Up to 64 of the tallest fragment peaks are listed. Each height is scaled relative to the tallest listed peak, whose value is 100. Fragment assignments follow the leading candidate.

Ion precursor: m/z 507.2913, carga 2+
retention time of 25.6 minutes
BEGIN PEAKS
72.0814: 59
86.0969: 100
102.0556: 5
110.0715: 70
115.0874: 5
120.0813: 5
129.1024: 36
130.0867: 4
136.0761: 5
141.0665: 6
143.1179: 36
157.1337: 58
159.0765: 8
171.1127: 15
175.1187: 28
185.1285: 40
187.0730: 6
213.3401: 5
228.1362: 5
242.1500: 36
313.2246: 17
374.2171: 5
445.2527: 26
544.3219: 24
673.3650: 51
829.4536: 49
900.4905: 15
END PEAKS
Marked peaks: 175.1187 = y1 +R | 374.2171 = y3 +AQ | 445.2527 = y4 +A | 544.3219 = y5 +V | 673.3650 = y6 +E | 829.4536 = y8 +GV | 900.4905 = y9 +A | 185.1285 = b2 +LA | 242.1500 = b3 +G | 157.1337 = a2 | 143.1179 = internal VA-CO | 171.1127 = internal VA | 228.1362 = internal AGV | 72.0814 = imm. V | 86.0969 = imm. L/I | 102.0556 = imm. E
Peptide: LAGVEVAAQR
Match probability: 99%
Mods: none
Precursor mass error: +1.5 ppm
Measured neutral mass: 1012.568 Da

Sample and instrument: The sample was sourced from Microbacterium sp. Sample details: strain: HG3. Protease: trypsin. Run on Q Exactive HF.